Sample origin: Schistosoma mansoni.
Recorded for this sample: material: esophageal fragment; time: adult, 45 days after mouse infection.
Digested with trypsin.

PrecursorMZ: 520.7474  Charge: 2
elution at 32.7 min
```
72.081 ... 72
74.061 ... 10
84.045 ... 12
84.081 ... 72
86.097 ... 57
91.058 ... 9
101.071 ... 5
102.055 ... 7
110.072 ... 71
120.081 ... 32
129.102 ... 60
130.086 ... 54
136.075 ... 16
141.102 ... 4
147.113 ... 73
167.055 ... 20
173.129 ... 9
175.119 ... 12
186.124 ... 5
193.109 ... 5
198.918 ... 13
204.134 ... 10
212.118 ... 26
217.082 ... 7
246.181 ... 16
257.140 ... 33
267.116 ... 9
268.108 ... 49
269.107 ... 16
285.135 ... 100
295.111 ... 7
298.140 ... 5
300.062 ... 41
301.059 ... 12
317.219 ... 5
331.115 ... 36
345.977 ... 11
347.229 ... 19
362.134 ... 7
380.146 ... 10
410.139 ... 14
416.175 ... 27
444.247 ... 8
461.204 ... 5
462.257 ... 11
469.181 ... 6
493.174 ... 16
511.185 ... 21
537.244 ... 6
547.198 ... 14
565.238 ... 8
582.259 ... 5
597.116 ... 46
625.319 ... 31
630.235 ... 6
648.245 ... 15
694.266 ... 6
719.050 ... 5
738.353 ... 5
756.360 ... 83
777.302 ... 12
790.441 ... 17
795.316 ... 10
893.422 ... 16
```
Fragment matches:
147.113 → y1
246.181 → y2
347.229 → y3
462.257 → y4
625.319 → y5
756.360 → y6
893.422 → y7
285.135 → b2
416.175 → b3
694.266 → b5
795.316 → b6
129.102 → y1-H2O
130.086 → y1-NH3
444.247 → y4-H2O
738.353 → y6-H2O
777.302 → b6-H2O
257.140 → a2
217.082 → int(DT)
267.116 → int(MY-CO)
269.107 → int(HM)
295.111 → int(MY)
362.134 → int(YDT-H2O)
380.146 → int(YDT)
410.139 → int(MYD)
511.185 → int(MYDT)
547.198 → int(HMYD)
72.081 → imm V
74.061 → imm T
84.081 → imm K-NH3
110.072 → imm H
120.081 → imm F
136.075 → imm Y
Rank 1: FHMYDTVK (firm, 99%)
Modifications: none
Monoisotopic mass: 1039.4797 Da
Explained intensity: 66%
Bonds covered: 7 of 7
Observed mass: 1039.480 Da
Stretches of unproven order: none